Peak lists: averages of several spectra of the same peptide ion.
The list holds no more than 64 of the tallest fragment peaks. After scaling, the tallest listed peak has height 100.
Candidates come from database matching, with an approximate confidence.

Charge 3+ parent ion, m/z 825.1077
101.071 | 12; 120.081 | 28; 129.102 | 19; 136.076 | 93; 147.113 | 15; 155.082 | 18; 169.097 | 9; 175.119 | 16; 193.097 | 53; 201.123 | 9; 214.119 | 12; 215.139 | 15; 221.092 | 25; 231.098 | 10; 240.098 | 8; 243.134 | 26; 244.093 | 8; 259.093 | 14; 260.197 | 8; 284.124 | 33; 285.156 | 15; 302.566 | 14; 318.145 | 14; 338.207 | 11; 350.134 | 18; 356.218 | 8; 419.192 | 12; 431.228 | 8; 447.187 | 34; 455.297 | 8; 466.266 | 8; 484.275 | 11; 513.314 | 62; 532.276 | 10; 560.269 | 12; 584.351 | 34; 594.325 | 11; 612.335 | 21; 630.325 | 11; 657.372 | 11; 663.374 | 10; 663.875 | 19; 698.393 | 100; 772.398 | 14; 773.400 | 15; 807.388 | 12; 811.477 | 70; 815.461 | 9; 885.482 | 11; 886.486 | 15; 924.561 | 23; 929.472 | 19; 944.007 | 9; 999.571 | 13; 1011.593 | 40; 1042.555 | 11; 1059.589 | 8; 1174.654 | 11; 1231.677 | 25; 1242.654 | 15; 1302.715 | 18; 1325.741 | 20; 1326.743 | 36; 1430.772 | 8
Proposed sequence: ELLQQPGYIQ[+0.9840]AGYSLLNAPVAAR, probability 99%
PTMs: deamidation on Q10 | Chemical formula: C112H177N29O34 | Theoretical neutral mass: 2472.3013 Da | From protein: Selenocysteine-specific elongation factor (selB, P14081) | Location: 396-418
Explained peaks: 101.071 imm. Q; 136.076 imm. Y; 155.082 internal PG; 169.097 internal AP; 175.119 y1; 193.097 internal GY-CO; 201.123 internal SL; 215.139 a2; 221.092 internal GY; 243.134 b2; 318.145 internal PGY; 338.207 b3-H2O; 356.218 b3; 431.228 internal PGYI; 466.266 b4-H2O; 484.275 b4; 513.314 y5; 560.269 internal PGYIQ[+0.9840]; 584.351 y6; 594.325 b5-H2O; 612.335 b5; 698.393 y7; 811.477 y8; 924.561 y9; 929.472 b8; 1011.593 y10; 1042.555 b9; 1174.654 y11; 1231.677 y12; 1302.715 y13

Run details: This sample is of Escherichia coli origin. MS2 fragmentation method: HCD.